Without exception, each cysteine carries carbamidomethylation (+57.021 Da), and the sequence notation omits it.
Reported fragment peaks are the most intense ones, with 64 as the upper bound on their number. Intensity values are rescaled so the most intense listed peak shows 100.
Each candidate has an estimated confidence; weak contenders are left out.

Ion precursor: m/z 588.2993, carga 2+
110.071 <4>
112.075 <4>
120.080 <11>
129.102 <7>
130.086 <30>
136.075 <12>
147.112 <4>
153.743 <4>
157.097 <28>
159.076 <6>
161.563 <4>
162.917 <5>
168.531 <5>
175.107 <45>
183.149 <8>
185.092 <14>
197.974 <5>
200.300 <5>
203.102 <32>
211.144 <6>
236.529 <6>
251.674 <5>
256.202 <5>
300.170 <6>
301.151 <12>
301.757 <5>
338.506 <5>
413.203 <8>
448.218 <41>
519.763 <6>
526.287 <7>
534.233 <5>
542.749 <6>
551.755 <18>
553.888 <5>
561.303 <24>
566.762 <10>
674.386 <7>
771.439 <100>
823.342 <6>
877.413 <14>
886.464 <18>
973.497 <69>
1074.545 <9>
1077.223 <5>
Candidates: {"TTSDPIIFGD(-18.01)K": "probable, 90%"}
Modifications: dehydration on D10
Calculated mass: 1174.5870 Da
Precursor mass error: -2.5 ppm
Cleavages seen: 9 of 10
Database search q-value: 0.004
Protein's organism: Flavobacterium johnsoniae
Explained peaks: {"y7": 771.44, "y9": 973.50, "a2": 175.11, "y4": 448.22, "b2": 203.10, "y1-NH3": 130.09, "y5": 561.30, "y8": 886.46, "b2-H2O": 185.09, "y3": 301.15, "imm. F": 120.08, "y10": 1074.55, "int(SDPI)": 413.20, "int(PI-CO)": 183.15, "y6": 674.39, "y1-H2O": 129.10, "int(PI)": 211.14, "y1": 147.11}

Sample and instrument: Sample source (organism): Flavobacterium johnsoniae UW101. Proteins were cut into peptides with trypsin. The mass spectrometer used for acquisition was Orbitrap Fusion Lumos.